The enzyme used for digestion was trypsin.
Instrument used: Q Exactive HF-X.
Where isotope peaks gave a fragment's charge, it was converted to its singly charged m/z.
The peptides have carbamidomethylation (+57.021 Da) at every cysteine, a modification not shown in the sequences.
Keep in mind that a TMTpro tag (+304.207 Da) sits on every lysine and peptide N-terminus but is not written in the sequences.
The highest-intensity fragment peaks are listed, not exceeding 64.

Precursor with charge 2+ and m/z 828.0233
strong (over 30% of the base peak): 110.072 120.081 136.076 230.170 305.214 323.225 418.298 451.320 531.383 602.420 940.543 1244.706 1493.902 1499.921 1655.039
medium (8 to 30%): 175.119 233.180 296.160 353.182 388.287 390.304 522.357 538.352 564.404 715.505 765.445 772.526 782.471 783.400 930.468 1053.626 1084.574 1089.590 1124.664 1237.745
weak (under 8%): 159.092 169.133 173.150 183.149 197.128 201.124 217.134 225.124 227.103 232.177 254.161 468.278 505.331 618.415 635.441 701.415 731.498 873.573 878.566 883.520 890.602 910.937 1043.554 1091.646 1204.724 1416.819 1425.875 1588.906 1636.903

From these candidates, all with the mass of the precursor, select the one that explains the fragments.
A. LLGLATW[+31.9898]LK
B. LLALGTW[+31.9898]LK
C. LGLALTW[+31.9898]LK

It is B, LLALGTW[+31.9898]LK.

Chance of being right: 90%
Labelled peaks: 159.092 (imm. W); 305.214 (whole tag); 390.304 (a(1)); 418.298 (b(1)); 451.320 (y(1)); 531.383 (b(2)); 564.404 (y(2)); 602.420 (b(3)); 715.505 (b(4)); 765.445 (y(3)-NH3); 772.526 (b(5)); 782.471 (y(3)); 873.573 (b(6)); 883.520 (y(4)); 940.543 (y(5)); 1053.626 (y(6)); 1091.646 (b(7)); 1124.664 (y(7)); 1204.724 (b(8)); 1237.745 (y(8)); 1655.039 (prec)